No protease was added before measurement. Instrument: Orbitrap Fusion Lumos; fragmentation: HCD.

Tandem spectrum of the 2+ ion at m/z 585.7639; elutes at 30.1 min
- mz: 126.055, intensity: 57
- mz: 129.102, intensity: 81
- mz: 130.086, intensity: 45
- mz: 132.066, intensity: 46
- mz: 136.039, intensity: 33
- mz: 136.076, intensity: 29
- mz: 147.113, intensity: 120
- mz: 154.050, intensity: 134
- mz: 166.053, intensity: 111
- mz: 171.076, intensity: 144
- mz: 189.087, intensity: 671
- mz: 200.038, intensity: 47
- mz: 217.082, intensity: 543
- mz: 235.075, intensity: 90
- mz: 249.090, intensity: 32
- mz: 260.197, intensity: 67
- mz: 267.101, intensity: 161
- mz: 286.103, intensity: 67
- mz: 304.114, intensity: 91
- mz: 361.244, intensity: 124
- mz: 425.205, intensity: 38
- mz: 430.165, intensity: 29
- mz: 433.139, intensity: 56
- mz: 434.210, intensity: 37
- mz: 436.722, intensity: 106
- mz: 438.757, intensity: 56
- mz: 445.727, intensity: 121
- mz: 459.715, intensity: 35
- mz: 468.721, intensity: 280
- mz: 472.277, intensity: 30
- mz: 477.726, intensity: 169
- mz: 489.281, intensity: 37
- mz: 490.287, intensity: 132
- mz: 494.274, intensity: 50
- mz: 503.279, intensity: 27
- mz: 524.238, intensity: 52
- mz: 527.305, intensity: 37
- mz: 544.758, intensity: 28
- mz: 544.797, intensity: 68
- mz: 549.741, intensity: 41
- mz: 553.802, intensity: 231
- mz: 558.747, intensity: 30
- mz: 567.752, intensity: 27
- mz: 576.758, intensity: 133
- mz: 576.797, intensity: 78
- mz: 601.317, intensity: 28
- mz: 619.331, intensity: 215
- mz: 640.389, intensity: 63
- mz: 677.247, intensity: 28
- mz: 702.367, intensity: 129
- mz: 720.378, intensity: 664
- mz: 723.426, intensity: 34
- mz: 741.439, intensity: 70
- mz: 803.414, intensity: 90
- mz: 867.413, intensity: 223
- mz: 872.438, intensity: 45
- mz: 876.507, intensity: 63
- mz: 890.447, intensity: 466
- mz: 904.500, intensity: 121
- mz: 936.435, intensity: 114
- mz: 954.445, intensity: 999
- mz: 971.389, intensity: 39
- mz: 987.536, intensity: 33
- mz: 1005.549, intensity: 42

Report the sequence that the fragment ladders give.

For the precursor at m/z 585.7639 in charge state 2+, the neutral mass is 1169.513 Da.

Stepping through the y ions from the C-terminus, beginning from water plus a proton (19.018):
y1 147.113: +128.095 = K
y2 260.197: +113.084 = L/I
y3 361.244: +101.047 = T
y4 490.287: +129.043 = E
y5 619.331: +129.044 = E
y6 720.378: +101.047 = T
y7 867.413: +147.035 = M(+15.99)
y8 954.445: +87.032 = S
Subtract the last y ion from the whole peptide (MH+): 216.08 = possibly C + L/I, or D + T, or E + S (order not shown)

The b series goes from the N-terminus, and its starting value is a proton (1.007):
b2 217.082: +216.075 = possibly C + L/I, or D + T, or E + S (order not shown)
b3 304.114: +87.032 = S

What the steps support is <216.075>SM[Oxidation]TEETLK; they leave the rest open. Mass does not tell L from I, so L stands for either.

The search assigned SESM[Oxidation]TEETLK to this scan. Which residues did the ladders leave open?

216.075 = SE (calculated 216.075)
Its calculated mass is 1169.512 Da, and the precursor gives 1169.513.

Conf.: high
Ions assigned: 129.10 is y1-H2O+; 130.09 is y1-NH3+; 147.11 is y1+; 189.09 is a2+; 217.08 is b2+; 235.08 is internal SM[Oxidation]; 249.09 is internal M[Oxidation]T; 260.20 is y2+; 286.10 is b3-H2O+; 304.11 is b3+; 361.24 is y3+; 425.21 is y7-H2O++; 433.14 is b4-H2O+; 434.21 is y7++; 445.73 is y8-CH4SO++; 468.72 is y8-H2O++; 472.28 is y4-H2O+; 477.73 is y8++; 490.29 is y4+; 576.76 is precursor-H2O++; 601.32 is y5-H2O+; 619.33 is y5+; 702.37 is y6-H2O+; 720.38 is y6+; 803.41 is y7-CH4SO+; 867.41 is y7+; 890.45 is y8-CH4SO+; 936.44 is y8-H2O+; 954.45 is y8+